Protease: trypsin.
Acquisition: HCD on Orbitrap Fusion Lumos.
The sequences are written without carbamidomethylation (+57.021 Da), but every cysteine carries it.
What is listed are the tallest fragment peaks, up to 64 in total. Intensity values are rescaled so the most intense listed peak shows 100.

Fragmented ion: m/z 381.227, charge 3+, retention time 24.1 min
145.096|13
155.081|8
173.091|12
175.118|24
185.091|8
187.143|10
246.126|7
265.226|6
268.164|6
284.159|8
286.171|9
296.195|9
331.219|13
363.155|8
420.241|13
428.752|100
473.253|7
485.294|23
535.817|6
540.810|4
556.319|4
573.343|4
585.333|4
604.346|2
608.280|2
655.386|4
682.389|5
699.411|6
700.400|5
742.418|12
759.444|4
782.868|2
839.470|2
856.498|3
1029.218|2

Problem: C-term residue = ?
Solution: R, arginine.

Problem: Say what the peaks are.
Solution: 175.12 y1 +R; 331.22 y2 +R; 573.34 y4 +IE; 759.44 y6 +SV; 856.50 y7 +P; 428.75 y7(2+); 286.17 y7(3+); 485.29 y8(2+) +L; 535.82 y9(2+) +T; 173.09 b2 +AT; 556.32 y4-NH3; 655.39 y5-NH3; 742.42 y6-NH3; 839.47 y7-NH3; 420.24 y7-NH3(2+); 155.08 b2-H2O; 268.16 b3-H2O; 145.10 a2; 185.09 internal PS; 284.16 internal PSV; 682.39 internal PSVIER

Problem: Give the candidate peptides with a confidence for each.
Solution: {"ATLPSVIERR": "near certain, 99%"}